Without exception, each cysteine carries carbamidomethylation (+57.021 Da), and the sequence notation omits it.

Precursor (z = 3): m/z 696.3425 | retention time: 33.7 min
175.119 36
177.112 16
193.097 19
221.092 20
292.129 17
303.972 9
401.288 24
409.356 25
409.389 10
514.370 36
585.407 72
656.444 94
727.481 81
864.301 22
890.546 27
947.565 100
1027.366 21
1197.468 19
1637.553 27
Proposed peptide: VDSDM(ox)NDAYLGYAAAIILR
Estimated confidence: 99%
Close rivals: none
Mods: oxidation on M5
Formula: C91H143N23O31S
Mass error: +0.7 ppm
Explained intensity: 87%
Protein: Integrin alpha-M (ITGAM, P11215)
Residues: 395-413
Protein's organism: Homo sapiens
Measured neutral mass: 2086.006 Da
Stretches of unproven order: V1-A8
Matched peaks: y1 175.119 | GY-CO internal 193.097 | GY internal 221.092 | GYA internal 292.129 | y3 401.288 | y4 514.370 | y5 585.407 | y6 656.444 | y7 727.481 | b8 864.301 | y8 890.546 | y9 947.565 | b9 1027.366 | b11 1197.468

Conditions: This one is from Homo sapiens. Sample details: material: neutrophil extracellular trap proteins (nuclease-released); treatment: PMA (phorbol 12-myristate 13-acetate); dose: 50 nM; time: 4 h stimulation; medium: RPMI 1640 with 2% human AB serum. Proteins were subjected to digestion with trypsin. Acquisition instrument: Q Exactive.